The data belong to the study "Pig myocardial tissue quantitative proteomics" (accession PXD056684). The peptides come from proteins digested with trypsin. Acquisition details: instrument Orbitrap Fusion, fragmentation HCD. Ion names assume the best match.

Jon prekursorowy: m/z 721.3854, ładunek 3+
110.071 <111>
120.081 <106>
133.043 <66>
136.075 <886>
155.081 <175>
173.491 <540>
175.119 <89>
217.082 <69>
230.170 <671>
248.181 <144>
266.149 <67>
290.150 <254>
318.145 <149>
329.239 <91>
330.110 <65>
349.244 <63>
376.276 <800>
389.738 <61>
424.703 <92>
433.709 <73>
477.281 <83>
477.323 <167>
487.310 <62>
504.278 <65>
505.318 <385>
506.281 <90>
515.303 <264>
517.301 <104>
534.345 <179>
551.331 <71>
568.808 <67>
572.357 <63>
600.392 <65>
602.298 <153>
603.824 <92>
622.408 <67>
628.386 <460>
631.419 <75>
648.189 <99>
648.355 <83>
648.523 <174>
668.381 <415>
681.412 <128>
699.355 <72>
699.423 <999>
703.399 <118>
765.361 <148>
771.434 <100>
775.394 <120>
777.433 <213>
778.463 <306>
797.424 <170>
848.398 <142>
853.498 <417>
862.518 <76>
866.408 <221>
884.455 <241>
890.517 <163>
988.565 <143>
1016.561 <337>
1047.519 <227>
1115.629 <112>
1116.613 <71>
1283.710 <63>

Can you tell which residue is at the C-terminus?
Lysine, K.

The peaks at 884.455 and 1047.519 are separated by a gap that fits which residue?
The spacing comes out at 163.064. That corresponds to tyrosine (Y), residue mass 163.063.

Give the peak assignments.
y1 376.276 | y2 505.318 | y3 668.381 | y4 797.424 | y5 884.455 | y6 1047.519 | b1 329.239 | b3 515.303 | b4 628.386 | b5 699.423 | b7 853.498 | b8 1016.561 | b9 1115.629 | b5-H2O 681.412 | b6-H2O 778.463 | a3 487.310 | a4 600.392 | a8 988.565 | internal PG 155.081 | internal SE 217.082 | internal PGY 318.145 | immonium Y 136.075 | whole tag 230.170

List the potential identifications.
(+229.16)-VGEIAPGYVYSEYEK(+229.16)
ID confidence: firm

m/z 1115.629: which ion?
It is b9 at m/z 1115.629: the first 9 residues (VGEIAPGYV), charge 1+.

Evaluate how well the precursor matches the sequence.
From the calculated m/z, 721.3856, an error of -0.2 ppm follows.

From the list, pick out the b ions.
b1, b3, b4, b5, b7, b8 and b9.

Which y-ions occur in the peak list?
y1, y2, y3, y4, y5 and y6.